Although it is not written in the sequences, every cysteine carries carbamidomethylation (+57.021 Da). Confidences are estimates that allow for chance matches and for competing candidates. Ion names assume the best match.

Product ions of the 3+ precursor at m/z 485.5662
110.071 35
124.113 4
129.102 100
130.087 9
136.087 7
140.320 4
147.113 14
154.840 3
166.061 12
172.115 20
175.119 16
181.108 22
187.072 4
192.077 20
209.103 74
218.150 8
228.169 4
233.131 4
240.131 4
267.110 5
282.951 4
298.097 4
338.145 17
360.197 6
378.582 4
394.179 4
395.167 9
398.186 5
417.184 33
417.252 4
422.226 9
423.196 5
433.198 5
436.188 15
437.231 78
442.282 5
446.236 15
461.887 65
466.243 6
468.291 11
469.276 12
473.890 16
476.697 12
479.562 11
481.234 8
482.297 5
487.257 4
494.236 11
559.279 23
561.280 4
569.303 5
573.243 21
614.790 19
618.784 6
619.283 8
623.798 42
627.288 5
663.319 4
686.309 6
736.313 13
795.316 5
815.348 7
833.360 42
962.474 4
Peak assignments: 147.113: y1 +K, 436.188: y3 +CE, 573.243: y4 +H, 736.313: y5 +Y, 833.360: y6 +P, 417.184: y6 2+, 481.234: y7 2+ +K, 559.279: y9 2+ +GV, 623.798: y10 2+ +E, 461.887: y11 3+ +H, 209.103: b2 +AH, 338.145: b3 +E, 395.167: b4 +G, 494.236: b5 +V, 360.197: b7 2+ +KP, 129.102: y1-H2O, 130.087: y1-NH3, 815.348: y6-H2O, 614.790: y10-H2O 2+, 181.108: a2, 466.243: a5, 479.562: precursor-H2O 3+, 187.072: int. EG, 228.169: int. VK, 267.110: int. HE, 298.097: int. HC, 423.196: int. HEGV, 110.071: imm(H)
Best hit: AHEGVKPYHCEK, probability 99%
PTMs: only the fixed ones; Formula: C63H95N19O19S; Precursor mass error: -0.3 ppm; Matched intensity: 64%; Bonds covered: 10 of 11; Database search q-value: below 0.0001; Protein: Zinc finger protein 668 (ZNF668, Q96K58); Protein's organism: Homo sapiens; Measured neutral mass: 1453.677 Da; Order not shown by the fragments: C10-E11

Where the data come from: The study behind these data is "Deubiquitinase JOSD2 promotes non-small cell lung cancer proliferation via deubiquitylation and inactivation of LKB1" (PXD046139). Material from Homo sapiens was analysed. enzyme=trypsin. Measured on Q Exactive Plus (HCD).